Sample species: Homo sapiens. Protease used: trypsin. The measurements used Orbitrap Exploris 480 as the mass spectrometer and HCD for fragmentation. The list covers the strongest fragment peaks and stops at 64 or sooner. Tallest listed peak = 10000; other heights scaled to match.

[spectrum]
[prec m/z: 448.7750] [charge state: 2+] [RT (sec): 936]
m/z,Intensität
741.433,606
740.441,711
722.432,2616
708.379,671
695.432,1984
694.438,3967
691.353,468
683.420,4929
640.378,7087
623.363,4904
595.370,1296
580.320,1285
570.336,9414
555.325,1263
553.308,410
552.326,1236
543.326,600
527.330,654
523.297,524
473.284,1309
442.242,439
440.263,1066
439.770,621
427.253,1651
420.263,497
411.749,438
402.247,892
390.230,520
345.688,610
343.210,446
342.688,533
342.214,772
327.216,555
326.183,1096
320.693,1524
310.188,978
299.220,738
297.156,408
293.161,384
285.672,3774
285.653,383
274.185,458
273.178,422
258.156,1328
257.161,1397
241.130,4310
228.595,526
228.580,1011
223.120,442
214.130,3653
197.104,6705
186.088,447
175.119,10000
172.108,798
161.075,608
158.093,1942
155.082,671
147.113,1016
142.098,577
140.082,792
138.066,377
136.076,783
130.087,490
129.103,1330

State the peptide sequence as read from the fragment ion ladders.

With m/z 448.7750 and charge 2+, the precursor has a neutral mass of 895.535 Da.

y ions in order from the C-terminus, measured from water plus a proton (19.018):
y1 175.119: +156.101 = R
y2 274.185: +99.066 = V
y? 402.247: +128.062 = a gap, perhaps Q, or A + G
y? 473.284: +71.037 = A
y? 570.336: +97.052 = P
y? 683.420: +113.084 = L/I
Going from the last y ion to the whole peptide (MH+): 213.12 = a gap, perhaps G + R, or N + V

Take a proton (1.007) as the start and read the b series from the N-terminus:
b2 214.130: +213.123 = a gap, perhaps G + R, or N + V
b3 327.216: +113.086 = L/I
b? 552.326: +225.110 = a gap, perhaps P + Q
b? 623.363: +71.037 = A
b? 722.432: +99.069 = V
Interval from the last b ion to the full peptide (MH+ less H2O): 156.10 = R

Across the two ladders, b 552.326 to the complement of y 402.247: 57.02 = G

Sequence with mass gaps: [gap 213.123]LPAGAVR. L stands for leucine or isoleucine, which have the same mass.

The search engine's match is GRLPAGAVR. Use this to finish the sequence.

213.123 = GR (calculated 213.123)
Whole peptide: calculated 895.535 Da, measured 895.535.

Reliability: 0.99
Matched peaks:
m/z 158.093: y1-17
m/z 175.119: y1
m/z 197.104: b2-17
m/z 214.130: b2
m/z 257.161: y2-17
m/z 274.185: y2
m/z 285.672: y6(2+)
m/z 297.156: int(PAGA)
m/z 299.220: a3
m/z 310.188: b3-17
m/z 327.216: b3
m/z 342.214: y7(2+)
m/z 402.247: y4
m/z 411.749: y8-17(2+)
m/z 420.263: y8(2+)
m/z 439.770: precursor-18(2+)
m/z 440.263: precursor-17(2+)
m/z 473.284: y5
m/z 552.326: b6
m/z 553.308: y6-17
m/z 570.336: y6
m/z 595.370: a7
m/z 623.363: b7
m/z 683.420: y7
m/z 694.438: a8
m/z 722.432: b8